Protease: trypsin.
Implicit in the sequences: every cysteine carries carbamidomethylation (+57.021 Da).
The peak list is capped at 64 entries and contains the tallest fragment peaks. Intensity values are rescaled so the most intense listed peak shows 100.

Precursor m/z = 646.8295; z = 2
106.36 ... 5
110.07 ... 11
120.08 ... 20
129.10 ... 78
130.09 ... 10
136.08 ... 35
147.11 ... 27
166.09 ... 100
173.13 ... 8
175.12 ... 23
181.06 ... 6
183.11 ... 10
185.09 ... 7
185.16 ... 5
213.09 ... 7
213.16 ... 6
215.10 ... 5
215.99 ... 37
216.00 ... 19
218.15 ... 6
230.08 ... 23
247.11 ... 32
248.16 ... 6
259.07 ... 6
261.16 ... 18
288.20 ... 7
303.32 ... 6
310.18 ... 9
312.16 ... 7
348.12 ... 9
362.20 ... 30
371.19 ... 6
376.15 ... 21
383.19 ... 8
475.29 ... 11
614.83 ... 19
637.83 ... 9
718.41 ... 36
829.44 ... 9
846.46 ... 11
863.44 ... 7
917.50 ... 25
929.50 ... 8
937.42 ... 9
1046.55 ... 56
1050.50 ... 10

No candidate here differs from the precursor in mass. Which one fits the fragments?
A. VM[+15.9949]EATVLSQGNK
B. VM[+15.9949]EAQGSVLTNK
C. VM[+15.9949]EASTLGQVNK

Option B.

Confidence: 99%
Interpreted peaks:
mz,ion
129.10,y1-18
130.09,y1-17
147.11,y1
183.11,b2-64
247.11,b2
261.16,y2
312.16,b3-64
348.12,int(M[+15.9949]EA)
362.20,y3
376.15,b3
383.19,b4-64
475.29,y4
614.83,parent-64(2+)
718.41,y7
829.44,y8-17
846.46,y8
917.50,y9
1046.55,y10